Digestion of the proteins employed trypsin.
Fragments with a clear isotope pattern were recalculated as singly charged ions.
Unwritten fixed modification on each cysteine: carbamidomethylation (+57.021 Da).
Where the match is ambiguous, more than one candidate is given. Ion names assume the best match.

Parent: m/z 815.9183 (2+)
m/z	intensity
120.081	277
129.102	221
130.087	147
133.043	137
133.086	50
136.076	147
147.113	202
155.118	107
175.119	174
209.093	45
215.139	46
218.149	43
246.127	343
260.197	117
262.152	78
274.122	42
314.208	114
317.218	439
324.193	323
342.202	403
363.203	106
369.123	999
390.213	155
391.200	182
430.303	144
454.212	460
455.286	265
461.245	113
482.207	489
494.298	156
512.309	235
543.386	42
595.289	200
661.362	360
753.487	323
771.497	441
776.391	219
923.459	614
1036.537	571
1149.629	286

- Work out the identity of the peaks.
  * 175.119 = y1
* 262.152 = y2
* 390.213 = y4
* 461.245 = y5
* 661.362 = y7
* 776.391 = y8
* 923.459 = y9
* 1036.537 = y10
* 1149.629 = y11
* 209.093 = b2
* 369.123 = b3
* 482.207 = b4
* 595.289 = b5
* 454.212 = a4
* 246.127 = internal-CI-CO
* 274.122 = internal-CI
* 120.081 = F immonium
* 133.043 = C(cam) immonium

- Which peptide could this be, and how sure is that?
  * (pyro)-QPCILIFDSLAGASR (confident, 99%)

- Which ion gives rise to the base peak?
  Identity of m/z 369.123: b3 - the first 3 residues (QPC), charge 1+.

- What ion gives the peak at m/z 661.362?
  It is y7 at m/z 661.362: the last 7 residues (SLAGASR), charge 1+.

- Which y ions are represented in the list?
  y1, y2, y4, y5, y7, y8, y9, y10 and y11.

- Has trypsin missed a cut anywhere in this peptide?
  None.